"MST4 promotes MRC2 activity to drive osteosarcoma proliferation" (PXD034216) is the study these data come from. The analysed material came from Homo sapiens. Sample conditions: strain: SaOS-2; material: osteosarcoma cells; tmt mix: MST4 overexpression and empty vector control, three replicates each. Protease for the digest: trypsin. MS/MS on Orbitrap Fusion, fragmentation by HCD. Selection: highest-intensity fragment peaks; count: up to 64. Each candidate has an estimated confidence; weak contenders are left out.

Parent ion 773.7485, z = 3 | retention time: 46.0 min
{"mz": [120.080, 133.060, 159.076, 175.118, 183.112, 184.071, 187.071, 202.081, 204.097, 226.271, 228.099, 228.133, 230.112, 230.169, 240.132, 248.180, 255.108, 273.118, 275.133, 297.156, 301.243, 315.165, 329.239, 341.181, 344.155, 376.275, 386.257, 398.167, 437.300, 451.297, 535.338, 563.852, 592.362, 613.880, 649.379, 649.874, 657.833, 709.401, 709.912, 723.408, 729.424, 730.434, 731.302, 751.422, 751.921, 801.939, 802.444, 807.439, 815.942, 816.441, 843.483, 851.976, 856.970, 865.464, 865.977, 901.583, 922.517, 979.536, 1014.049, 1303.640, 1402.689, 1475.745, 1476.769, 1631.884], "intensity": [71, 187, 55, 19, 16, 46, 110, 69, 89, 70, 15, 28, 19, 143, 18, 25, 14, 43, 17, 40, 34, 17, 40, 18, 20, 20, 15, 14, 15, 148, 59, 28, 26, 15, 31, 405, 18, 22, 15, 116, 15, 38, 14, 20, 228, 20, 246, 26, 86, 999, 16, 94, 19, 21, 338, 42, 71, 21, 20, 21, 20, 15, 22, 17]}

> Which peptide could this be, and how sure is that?
(+229.16)-VGGTK(+229.16)PAGGDFGEVLNSAAN
Probability: 0.99

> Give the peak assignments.
133.060 = y1+ | 204.097 = y2+ | 275.133 = y3+ | 329.239 = b1+ | 386.257 = b2+ | 901.583 = b5+ | 451.297 = b5++ | 535.338 = b7++ | 563.852 = b8++ | 592.362 = b9++ | 649.874 = b10++ | 723.408 = b11++ | 751.921 = b12++ | 1631.884 = b13+ | 816.441 = b13++ | 865.977 = b14++ | 922.517 = b15++ | 979.536 = b16++ | 187.071 = y2-NH3+ | 344.155 = y4-H2O+ | 807.439 = b13-H2O++ | 856.970 = b14-H2O++ | 1014.049 = b17-H2O++ | 301.243 = a1+ | 159.076 = int GT | 184.071 = int NS-H2O | 202.081 = int NS | 228.133 = int LN | 230.112 = int SAA | 255.108 = int NSA-H2O | 273.118 = int NSA | 297.156 = int LNS-H2O | 315.165 = int LNS | 398.167 = int PAGGD | 120.080 = imm F | 230.169 = cleaved tag